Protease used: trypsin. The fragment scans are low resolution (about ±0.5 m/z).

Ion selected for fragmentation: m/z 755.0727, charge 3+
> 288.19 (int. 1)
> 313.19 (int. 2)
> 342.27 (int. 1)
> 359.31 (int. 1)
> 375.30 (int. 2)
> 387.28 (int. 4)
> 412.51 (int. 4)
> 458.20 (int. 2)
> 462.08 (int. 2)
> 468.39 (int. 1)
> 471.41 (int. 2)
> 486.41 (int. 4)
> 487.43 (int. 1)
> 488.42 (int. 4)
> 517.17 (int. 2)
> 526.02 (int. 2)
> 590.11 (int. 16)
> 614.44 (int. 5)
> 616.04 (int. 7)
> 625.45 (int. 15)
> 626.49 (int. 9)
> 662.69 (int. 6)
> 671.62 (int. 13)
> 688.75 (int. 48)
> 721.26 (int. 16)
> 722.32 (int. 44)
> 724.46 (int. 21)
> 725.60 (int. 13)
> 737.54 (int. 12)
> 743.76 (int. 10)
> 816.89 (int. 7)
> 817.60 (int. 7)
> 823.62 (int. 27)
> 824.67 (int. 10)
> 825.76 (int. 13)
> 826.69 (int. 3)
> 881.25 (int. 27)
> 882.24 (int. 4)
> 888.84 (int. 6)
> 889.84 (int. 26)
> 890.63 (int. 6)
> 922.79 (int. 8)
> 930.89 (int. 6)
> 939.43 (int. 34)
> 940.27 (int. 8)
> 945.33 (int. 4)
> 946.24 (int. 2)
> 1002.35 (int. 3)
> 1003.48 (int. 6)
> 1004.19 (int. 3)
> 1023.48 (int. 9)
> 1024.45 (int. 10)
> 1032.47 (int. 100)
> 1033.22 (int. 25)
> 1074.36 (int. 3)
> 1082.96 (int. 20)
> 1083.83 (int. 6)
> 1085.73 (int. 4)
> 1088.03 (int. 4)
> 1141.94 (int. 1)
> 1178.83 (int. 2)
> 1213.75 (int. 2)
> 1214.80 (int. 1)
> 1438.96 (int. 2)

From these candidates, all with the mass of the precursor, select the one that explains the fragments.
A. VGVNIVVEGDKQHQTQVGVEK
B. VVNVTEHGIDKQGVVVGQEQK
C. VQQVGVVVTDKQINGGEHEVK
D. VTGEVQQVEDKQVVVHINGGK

The peptide is VTGEVQQVEDKQVVVHINGGK (D).

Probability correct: 0.99
Peak assignments:
| m/z | ion |
|---|---|
| 1032.47 | y19++ |
| 688.75 | y19+++ |
| 722.32 | y20+++ |
| 939.43 | y17++ |
| 823.62 | y8 |
| 889.84 | y16++ |
| 724.46 | y7 |
| 1082.96 | y20++ |
| 721.26 | b13++ |
| 590.11 | y11++ |
| 625.45 | y6 |
| 671.62 | b12++ |
| 725.60 | y7 isotope |
| 825.76 | y15++ |
| 824.67 | y8 isotope |
| 1023.48 | y19-H2O++ or y19-NH3++ |
| 922.79 | y9 |
| 888.84 | b16++ |
| 614.44 | b6 |
| 945.33 | b17++ |
| 488.42 | y5 |
| 387.28 | b4 |
| 486.41 | b5 |
| 1085.73 | b10 |
| 412.51 | y8++ |
| 1002.35 | b18++ |
| 1213.75 | b11 |
| 1178.83 | y11 |
| 462.08 | y9++ |
| 375.30 | y4 |
| 1214.80 | b11 isotope |
| 487.43 | b5 isotope |